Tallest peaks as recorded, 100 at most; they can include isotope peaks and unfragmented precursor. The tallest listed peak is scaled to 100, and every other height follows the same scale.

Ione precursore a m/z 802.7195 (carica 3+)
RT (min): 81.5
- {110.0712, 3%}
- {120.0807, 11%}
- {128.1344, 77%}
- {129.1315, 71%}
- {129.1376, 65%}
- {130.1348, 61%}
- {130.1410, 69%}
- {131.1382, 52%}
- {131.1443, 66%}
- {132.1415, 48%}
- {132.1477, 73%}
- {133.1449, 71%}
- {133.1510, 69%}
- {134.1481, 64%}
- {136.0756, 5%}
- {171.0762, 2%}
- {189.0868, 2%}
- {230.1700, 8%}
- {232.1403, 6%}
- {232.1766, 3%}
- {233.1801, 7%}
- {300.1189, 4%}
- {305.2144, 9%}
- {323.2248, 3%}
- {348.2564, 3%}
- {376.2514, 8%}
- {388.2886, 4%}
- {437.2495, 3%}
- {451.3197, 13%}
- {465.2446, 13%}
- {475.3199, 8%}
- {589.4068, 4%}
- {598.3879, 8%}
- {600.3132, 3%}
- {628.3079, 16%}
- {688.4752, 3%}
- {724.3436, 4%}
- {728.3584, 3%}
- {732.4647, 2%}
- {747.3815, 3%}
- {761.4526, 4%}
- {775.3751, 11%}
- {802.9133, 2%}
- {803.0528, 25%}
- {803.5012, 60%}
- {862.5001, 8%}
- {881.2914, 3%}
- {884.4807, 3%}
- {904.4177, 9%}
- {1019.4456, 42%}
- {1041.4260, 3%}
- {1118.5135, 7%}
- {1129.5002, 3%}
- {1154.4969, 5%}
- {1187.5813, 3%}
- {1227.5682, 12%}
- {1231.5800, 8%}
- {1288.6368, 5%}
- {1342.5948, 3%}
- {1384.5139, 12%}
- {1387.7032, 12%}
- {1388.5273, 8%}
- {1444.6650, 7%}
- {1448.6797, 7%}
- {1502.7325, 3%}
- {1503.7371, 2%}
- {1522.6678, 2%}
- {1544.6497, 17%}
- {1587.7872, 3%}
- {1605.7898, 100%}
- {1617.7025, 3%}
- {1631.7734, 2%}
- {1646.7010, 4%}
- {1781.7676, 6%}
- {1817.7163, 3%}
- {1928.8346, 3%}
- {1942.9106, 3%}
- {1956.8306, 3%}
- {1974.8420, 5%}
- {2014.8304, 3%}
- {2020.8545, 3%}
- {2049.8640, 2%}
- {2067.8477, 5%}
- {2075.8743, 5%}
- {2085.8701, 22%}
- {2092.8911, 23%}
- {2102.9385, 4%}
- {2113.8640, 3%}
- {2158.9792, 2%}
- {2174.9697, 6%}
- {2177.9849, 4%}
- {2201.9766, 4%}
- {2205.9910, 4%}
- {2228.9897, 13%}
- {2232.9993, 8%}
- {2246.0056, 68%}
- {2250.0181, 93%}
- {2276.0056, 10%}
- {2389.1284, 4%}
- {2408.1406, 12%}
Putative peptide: [+304.2071]-C[+57.0215]YFEDVTSTDTYFK[+304.2071], carrying a sodium ion in place of a proton (+21.982 Da) at an undetermined site
Confidence: good, 90%
Organism: Rattus norvegicus
What each peak is: tag reporter (128.1344), tag reporter (132.1477), tag reporter (133.1449), tag reporter (129.1315), tag reporter (130.1410), tag reporter (133.1510), tag reporter (131.1443), tag reporter (129.1376), tag reporter (134.1481), tag reporter (130.1348), tag reporter (131.1382), tag reporter (132.1415), b(5) (1019.4456), b(10) (1544.6497), b(2) (628.3079), b(1) (465.2446), y(1) (451.3197), y(9) (1387.7032), immonium F (120.0807), b(3) (775.3751), b(4) (904.4177), intact tag (305.2144), y(2) (598.3879), y(4) (862.5001), b(6) (1118.5135), immonium Y (136.0756), y(8) (1288.6368), y(3) (761.4526), a(1) (437.2495), y(7) (1187.5813), a(3) (747.3815), a(2) (600.3132), y(10) (1502.7325), y(10) M+1 (1503.7371), y(11) (1631.7734)

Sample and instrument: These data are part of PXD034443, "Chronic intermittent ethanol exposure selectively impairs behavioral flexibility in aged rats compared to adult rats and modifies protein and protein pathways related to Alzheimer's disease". Source species: Rattus norvegicus. Conditions of this sample: material: hippocampus; time: aged (70 weeks old at start); tmt mix: ethanol gavage and water gavage rats; fraction: 23. Digestion of the proteins employed trypsin. MS instrument: Q Exactive HF.